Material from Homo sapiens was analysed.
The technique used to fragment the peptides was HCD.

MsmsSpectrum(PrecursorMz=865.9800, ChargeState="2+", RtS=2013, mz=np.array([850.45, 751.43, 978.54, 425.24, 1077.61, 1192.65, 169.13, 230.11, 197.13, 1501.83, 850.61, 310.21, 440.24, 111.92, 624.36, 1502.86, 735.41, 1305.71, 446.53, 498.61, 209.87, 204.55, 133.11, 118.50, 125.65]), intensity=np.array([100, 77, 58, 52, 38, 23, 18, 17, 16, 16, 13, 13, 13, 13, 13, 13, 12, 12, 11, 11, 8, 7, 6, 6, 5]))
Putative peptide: TQPVLDVKPEAIHQR
Probability: 99%
Modified residues: none
Elemental formula: C76H127N23O23
Calculated mass: 1729.9475 Da
Precursor error: -1.2 ppm
Explained intensity: 84%
Bond coverage: 8 of 14
Source protein: Fructose-1,6-bisphosphatase isozyme 2 (FBP2, O00757)
Residues: 300-314
Measured neutral mass: 1729.945 Da
Order not fixed by the main ion series: T1-Q2, P3-V4, V7-K8, A11-I12, H13-R15
Peaks accounted for: 850.45: y7, 751.43: y13^2, 978.54: b9, 425.24: internal-PVLD, 1077.61: y9, 1192.65: y10, 169.13: internal-PV-CO, 230.11: b2, 197.13: internal-PV, 1501.83: y13, 310.21: internal-PVL, 440.24: y3, 624.36: y5, 735.41: b7-H2O, 1305.71: y11